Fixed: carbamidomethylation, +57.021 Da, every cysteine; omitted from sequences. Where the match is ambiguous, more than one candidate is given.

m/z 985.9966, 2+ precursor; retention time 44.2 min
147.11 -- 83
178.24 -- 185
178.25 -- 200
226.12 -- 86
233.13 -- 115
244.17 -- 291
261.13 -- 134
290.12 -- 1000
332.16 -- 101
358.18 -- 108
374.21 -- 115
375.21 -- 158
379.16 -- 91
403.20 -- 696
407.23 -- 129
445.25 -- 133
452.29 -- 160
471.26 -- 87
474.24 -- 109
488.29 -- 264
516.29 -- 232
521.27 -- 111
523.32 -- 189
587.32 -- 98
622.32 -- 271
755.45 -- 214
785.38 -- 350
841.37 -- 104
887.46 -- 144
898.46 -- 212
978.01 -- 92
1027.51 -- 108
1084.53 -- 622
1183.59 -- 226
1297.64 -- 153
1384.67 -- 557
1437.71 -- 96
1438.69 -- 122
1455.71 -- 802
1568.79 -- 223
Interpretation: AAM[Oxidation]LLASNVGEIYTNYPK, probability 99%
Modifications: oxidation on M3
Chemical formula: C88H139N21O28S
Error: -1.7 ppm
Backbone bonds with an ion: 15 of 17
Measured neutral mass: 1969.979 Da
Residues the ladder does not order: A1-M3
Peak labels:
- y1, 147.11
- y2, 244.17
- y3, 407.23
- y4, 521.27
- y5, 622.32
- y6, 785.38
- y7, 898.46
- y8, 1027.51
- y9, 1084.53
- y10, 1183.59
- y11, 1297.64
- y12, 1384.67
- y13, 1455.71
- y14, 1568.79
- b3, 290.12
- b4, 403.20
- b5, 516.29
- b6, 587.32
- b9, 887.46
- y13-H2O, 1437.71
- y13-NH3, 1438.69
- b3-CH4SO, 226.12
- b5-CH4SO, 452.29
- b6-CH4SO, 523.32
- a4, 375.21
- a5, 488.29
- int M[Oxidation]L-CO, 233.13
- int M[Oxidation]L, 261.13
- int AM[Oxidation]L, 332.16
- int M[Oxidation]LL, 374.21
- int YTN, 379.16
- int AM[Oxidation]LL, 445.25

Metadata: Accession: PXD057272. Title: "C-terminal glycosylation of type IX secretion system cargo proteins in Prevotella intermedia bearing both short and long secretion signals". Material from Prevotella intermedia ATCC 25611 = DSM 20706 was analysed. Sample details: strain: ATCC 25611; medium: brain-heart infusion and tryptic soy broth with hemin, vitamin K and cysteine; time: 24 h growth. The proteins had been digested by trypsin. Acquisition: HCD on Orbitrap Fusion Lumos.